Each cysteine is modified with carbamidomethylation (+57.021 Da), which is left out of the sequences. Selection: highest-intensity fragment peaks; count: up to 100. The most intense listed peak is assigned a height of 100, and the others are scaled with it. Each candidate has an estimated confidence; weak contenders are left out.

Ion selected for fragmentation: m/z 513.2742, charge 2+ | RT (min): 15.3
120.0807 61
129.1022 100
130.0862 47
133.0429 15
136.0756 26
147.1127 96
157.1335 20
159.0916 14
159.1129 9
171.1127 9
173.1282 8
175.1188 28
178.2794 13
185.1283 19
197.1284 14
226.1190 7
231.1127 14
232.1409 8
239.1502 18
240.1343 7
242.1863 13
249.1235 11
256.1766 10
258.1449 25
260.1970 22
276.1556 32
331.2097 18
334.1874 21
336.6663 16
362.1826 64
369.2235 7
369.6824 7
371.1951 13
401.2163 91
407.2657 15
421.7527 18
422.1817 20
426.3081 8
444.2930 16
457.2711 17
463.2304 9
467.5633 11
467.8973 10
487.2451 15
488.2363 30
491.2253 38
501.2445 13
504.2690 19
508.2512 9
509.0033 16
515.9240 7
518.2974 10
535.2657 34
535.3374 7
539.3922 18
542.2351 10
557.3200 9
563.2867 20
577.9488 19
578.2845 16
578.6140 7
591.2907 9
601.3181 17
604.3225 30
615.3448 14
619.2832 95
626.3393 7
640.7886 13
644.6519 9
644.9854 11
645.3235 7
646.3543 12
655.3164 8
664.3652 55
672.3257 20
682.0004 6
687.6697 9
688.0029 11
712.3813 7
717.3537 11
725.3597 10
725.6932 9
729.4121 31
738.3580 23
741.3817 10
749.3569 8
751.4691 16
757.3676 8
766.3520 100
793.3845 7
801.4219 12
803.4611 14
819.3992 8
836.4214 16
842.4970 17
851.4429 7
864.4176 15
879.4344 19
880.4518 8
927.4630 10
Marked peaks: y1 147.1127, y2 260.1970, y3 407.2657, y5 664.3652, y6 801.4219, y6^2 401.2163, b3 362.1826, b4 491.2253, b5 619.2832, b6 766.3520, b7 879.4344, y1-18 129.1022, y1-17 130.0862, y2-18 242.1863, y4-17 518.2974, y5-18 646.3543, a2 197.1284, a3 334.1874, a4 463.2304, a5 591.2907, a6 738.3580, a7 851.4429, parent-18^2 504.2690, internal IHEQ 508.2512, internal HEQF 542.2351, immonium F 120.0807
Suggested sequence: (pyro)-QIHEQFIK
Certainty: firm, 99%
Precursor mass error: -0.3 ppm
Matched intensity: 48%
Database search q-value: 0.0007
From protein: Synaptonemal complex protein 3 (Sycp3, P70281)
Protein positions: 195-202
Species: Mus musculus
Probable co-eluting peptide: VRPGFCFHLCSR/3 at m/z 512.58, with y1 175.1188, b2 256.1766, y3 422.1817, y4 535.2657, b5 557.3200, y5 672.3257, b6 717.3537, b7 864.4176

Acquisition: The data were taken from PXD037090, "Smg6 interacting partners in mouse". The sample derives from Mus musculus. The study asks how the NMD endonuclease SMG6 acts in male germ cells and whether it links to the chromatoid body and the piRNA pathway. Testis lysates from adult mice were immunoprecipitated with anti-SMG6, anti-SMG7 or rabbit IgG control, and the bound proteins were identified by mass spectrometry. Adult mouse testis lysate in nondenaturing buffer; IP with anti-SMG6, anti-SMG7 or rabbit IgG on Dynabeads Protein G; washed; nanoLC (C18, 30 min gradient) Orbitrap MS with HCD data-dependent acquisition. Experimental condition: material: chromatoid body from testis; genotype: control (Smg6 floxed, Ngn3-Cre negative); extract: DDX4 immunoprecipitation (chromatoid body isolation). The digest was prepared with trypsin. Instrument = LTQ Orbitrap Elite; fragmentation = HCD.